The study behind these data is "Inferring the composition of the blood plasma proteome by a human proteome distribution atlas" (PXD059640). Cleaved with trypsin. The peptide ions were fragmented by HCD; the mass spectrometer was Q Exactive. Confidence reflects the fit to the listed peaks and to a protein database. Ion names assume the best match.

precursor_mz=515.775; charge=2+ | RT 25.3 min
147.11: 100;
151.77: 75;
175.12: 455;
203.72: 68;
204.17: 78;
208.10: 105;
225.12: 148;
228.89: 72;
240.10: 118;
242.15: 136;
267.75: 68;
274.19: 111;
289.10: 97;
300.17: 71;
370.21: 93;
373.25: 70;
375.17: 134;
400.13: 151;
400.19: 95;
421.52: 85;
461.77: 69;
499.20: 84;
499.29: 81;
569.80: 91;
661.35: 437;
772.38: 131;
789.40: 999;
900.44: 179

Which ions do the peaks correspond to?
175.12 -> y1, 225.12 -> b2-NH3, 242.15 -> b2, 274.19 -> y2, 289.10 -> QC[Carbamidomethyl] internal, 370.21 -> b3, 373.25 -> y3, 661.35 -> y5, 772.38 -> y6-NH3, 789.40 -> y6, 900.44 -> y7-NH3

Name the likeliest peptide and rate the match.
- LQQC[Carbamidomethyl]QVVR (confident)

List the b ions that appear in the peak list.
b2 and b3.

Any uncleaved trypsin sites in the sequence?
There are none.

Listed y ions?
y1, y2, y3, y5 and y6.